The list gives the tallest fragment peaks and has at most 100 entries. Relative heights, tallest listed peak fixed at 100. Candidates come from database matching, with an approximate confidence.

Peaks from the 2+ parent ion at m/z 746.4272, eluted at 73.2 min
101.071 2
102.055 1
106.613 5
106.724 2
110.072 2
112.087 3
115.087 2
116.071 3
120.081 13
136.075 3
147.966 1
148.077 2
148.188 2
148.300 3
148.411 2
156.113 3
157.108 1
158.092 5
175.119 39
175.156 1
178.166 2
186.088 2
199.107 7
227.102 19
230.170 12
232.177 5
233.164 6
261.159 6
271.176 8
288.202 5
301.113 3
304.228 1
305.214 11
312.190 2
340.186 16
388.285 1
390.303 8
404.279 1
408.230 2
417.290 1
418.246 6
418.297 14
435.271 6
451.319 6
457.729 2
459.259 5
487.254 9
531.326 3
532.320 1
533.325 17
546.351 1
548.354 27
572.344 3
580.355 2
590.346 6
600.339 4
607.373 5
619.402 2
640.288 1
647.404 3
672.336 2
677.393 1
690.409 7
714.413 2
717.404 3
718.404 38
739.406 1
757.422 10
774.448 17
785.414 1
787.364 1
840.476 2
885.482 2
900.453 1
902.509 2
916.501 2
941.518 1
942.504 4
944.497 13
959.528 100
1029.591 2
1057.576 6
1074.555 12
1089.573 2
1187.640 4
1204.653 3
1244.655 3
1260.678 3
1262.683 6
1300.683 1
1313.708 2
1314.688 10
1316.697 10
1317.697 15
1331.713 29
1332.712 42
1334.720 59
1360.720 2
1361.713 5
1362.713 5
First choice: (tmtpro)-LDGQPELFIR [confident]
Modifications: a TMTpro tag on the N-terminus; Elemental formula: C62[13C]7H111N15[15N]2O19; Precursor mass error: -1.3 ppm; Explained intensity: 61%; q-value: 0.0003; Neutral mass: 1490.840 Da; Order not fixed by the main ion series: none
Annotation: y1 175.12, y2 288.20, y3 435.27, y4 548.35, y5 677.39, y6 774.45, y7 902.51, y8 959.53, y9 1074.56, b1 418.30, b2 533.33, b3 590.35, b4 718.40, b6 944.50, b7 1057.58, b8 1204.65, y1-H2O 157.11, y1-NH3 158.09, y2-NH3 271.18, y3-NH3 418.25, y4-NH3 531.33, y6-NH3 757.42, y7-NH3 885.48, y8-H2O 941.52, y8-NH3 942.50, a1 390.30, a4 690.41, a6 916.50, a7 1029.59, int GQ 186.09, int PE-CO 199.11, int PE 227.10, int LF-CO 233.16, int LF 261.16, int DGQ 301.11, int PEL 340.19, int PELF 487.25, int PELFI 600.34, immonium Q 101.07, immonium E 102.06, immonium R-NH3 112.09, immonium F 120.08, intact tag 305.21

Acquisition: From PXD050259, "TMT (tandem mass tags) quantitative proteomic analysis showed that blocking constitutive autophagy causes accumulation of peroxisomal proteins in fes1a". The analysed material came from Arabidopsis thaliana. Experimental condition: material: seedlings; medium: MS solid medium. Digestion was done with trypsin. MS2 spectra: HCD, acquired on Q Exactive HF.